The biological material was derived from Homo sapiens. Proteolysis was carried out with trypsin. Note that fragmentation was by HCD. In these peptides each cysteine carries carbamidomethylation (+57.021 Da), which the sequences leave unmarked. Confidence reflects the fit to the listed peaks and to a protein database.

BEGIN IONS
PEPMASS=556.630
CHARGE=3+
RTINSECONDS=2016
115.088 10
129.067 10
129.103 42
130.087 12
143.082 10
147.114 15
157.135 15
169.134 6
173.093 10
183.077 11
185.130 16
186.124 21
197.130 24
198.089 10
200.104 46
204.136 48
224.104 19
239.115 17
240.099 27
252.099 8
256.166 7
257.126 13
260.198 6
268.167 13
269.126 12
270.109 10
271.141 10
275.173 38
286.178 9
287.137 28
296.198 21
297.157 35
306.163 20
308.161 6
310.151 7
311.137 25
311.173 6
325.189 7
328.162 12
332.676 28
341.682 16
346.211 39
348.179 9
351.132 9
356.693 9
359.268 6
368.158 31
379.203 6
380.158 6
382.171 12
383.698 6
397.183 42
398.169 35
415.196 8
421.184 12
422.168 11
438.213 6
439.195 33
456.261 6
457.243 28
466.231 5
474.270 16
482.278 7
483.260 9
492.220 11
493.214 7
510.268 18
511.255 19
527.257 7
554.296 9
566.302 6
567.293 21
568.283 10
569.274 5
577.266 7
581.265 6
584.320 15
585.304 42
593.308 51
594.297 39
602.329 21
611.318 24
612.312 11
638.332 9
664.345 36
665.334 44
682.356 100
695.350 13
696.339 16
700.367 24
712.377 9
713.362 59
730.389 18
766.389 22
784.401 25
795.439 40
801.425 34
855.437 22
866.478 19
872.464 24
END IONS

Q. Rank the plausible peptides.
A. (pyro)-QSAQLTALAAQQQAAGK
Chance of being right: 99%

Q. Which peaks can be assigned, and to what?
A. 129.103 [y1-18] | 130.087 [y1-17] | 147.114 [y1] | 186.124 [y2-18] | 200.104 [int AAG] | 204.136 [y2] | 252.099 [b3-18] | 256.166 [int ALA] | 268.167 [int LTA-18] | 269.126 [int SAQ-18] | 270.109 [b3] | 271.141 [int AAQ] | 275.173 [y3] | 286.178 [int LTA] | 287.137 [int SAQ] | 328.162 [int AQQ] | 346.211 [y4] | 380.158 [b4-18] | 398.169 [b4] | 457.243 [y5-17] | 474.270 [y5] | 483.260 [a5] | 511.255 [b5] | 585.304 [y6-17] | 594.297 [b6-18] | 602.329 [y6] | 665.334 [b7-18] | 713.362 [y7-17] | 730.389 [y7] | 784.401 [y8-17] | 801.425 [y8] | 855.437 [y9-17] | 872.464 [y9]